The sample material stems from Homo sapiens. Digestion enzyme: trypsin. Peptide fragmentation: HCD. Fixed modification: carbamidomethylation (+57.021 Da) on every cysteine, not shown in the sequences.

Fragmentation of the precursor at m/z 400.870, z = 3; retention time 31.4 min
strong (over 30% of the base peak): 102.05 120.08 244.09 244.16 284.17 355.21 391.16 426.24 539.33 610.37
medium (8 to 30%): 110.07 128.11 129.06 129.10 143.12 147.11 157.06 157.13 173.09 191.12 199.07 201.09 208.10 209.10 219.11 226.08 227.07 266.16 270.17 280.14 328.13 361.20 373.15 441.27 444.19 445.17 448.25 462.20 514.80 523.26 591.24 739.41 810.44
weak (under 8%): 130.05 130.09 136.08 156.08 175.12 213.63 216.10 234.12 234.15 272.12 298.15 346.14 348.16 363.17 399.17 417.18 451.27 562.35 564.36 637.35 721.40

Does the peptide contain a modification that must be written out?
Affirmative: acetylation on the N-terminus.

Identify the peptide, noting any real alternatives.
[Acetyl]-SNFAEALAAHK
P(correct): 99%

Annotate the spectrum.
102.05 [a1], 110.07 [H immonium], 120.08 [F immonium], 129.10 [y1-H2O], 130.05 [b1], 130.09 [y1-NH3], 147.11 [y1], 173.09 [int(AE-CO)], 191.12 [int(FA-CO)], 201.09 [int(AE)], 209.10 [int(AH)], 213.63 [y4^2], 216.10 [a2], 219.11 [int(FA)], 226.08 [b2-H2O], 227.07 [b2-NH3], 244.09 [b2], 266.16 [y2-H2O], 270.17 [y5^2], 272.12 [int(AEA)], 280.14 [int(AAH)], 284.17 [y2], 348.16 [int(FAE)], 355.21 [y3], 361.20 [y7-H2O^2], 363.17 [a3], 373.15 [b3-H2O], 391.16 [b3], 426.24 [y4], 444.19 [b4-H2O], 445.17 [b4-NH3], 462.20 [b4], 539.33 [y5], 591.24 [b5], 610.37 [y6], 721.40 [y7-H2O], 739.41 [y7], 810.44 [y8]

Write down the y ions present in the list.
y1, y2, y3, y4, y5, y6, y7 and y8.